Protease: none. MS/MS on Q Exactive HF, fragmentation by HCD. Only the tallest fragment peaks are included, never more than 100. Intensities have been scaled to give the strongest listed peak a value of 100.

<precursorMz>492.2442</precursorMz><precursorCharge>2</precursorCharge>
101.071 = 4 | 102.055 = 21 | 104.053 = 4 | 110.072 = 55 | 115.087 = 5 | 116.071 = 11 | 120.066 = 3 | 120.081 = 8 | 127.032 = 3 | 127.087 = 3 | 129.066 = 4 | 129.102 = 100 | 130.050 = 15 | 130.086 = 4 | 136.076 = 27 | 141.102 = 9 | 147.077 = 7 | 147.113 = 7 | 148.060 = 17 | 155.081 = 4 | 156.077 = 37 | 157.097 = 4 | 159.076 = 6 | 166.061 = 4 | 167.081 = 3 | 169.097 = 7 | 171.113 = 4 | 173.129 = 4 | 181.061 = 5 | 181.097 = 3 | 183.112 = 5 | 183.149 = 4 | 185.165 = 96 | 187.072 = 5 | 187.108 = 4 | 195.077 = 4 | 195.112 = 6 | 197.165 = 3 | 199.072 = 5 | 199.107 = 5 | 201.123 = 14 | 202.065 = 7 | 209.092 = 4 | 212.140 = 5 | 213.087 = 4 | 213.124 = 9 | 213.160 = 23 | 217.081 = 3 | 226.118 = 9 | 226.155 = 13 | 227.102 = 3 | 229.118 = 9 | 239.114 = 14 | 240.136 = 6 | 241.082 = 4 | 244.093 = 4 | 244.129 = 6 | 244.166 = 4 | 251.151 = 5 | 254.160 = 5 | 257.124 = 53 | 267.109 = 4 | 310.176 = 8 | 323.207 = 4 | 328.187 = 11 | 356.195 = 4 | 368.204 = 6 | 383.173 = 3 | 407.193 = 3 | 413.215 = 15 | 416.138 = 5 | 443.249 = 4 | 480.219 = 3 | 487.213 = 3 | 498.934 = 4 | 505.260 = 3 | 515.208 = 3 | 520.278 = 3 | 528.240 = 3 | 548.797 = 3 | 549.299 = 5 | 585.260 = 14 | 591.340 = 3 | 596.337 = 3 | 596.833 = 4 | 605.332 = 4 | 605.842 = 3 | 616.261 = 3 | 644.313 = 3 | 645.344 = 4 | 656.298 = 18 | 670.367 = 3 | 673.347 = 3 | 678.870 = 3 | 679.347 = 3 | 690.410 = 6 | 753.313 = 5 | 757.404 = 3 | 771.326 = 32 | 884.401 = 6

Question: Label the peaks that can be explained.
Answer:
156.077: y1
257.124: y2
356.195: y3
413.215: y4
528.240: y5
585.260: y6
656.298: y7
771.326: y8
884.401: y9
213.160: b2
328.187: b3
239.114: y2-H2O
753.313: y8-H2O
310.176: b3-H2O
185.165: a2
101.071: internal AG-CO
129.066: internal AG
129.102: internal GV-CO
157.097: internal GV
159.076: internal DA-CO
173.129: internal VT-CO
183.112: internal VT-H2O
187.072: internal DA
201.123: internal VT
229.118: internal LD
244.093: internal DAG
110.072: immonium H

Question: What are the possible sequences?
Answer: VLDAGDGVTH (secure)

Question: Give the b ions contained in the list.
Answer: b2 and b3.